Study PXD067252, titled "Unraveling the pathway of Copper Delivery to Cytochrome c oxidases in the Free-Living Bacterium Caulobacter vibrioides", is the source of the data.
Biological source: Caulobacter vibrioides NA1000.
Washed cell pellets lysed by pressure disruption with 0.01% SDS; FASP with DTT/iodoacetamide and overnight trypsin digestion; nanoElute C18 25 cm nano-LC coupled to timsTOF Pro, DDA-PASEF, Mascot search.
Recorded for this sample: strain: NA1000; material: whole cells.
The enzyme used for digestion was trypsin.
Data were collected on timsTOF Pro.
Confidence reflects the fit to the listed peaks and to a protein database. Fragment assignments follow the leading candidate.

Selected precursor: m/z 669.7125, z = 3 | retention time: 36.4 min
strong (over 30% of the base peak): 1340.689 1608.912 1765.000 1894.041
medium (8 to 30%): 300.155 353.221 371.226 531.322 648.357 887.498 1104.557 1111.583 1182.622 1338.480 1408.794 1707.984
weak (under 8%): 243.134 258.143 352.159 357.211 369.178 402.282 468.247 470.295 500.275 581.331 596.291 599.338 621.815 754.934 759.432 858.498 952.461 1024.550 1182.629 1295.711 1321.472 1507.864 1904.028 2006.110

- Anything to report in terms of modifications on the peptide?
  Modifications to report: none.

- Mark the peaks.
  402.282 [y3 +VKR], 531.322 [y4 +E], 759.432 [y6 +LD], 887.498 [y7 +Q], 1024.550 [y8 +H], 1111.583 [y9 +S], 1182.622 [y10 +A], 1295.711 [y11 +L], 648.357 [y11++], 1408.794 [y12 +I], 1507.864 [y13 +V], 1608.912 [y14 +T], 1707.984 [y15 +V], 1765.000 [y16 +G], 1894.041 [y17 +E], 243.134 [b2 +IE], 300.155 [b3 +G], 500.275 [b5 +VT], 599.338 [b6 +V], 581.331 [b6-H2O], 258.143 [int(GVT)], 357.211 [int(EVK)]

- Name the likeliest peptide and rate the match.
  - IEGVTVILASHQLDEVKR, probability 0.99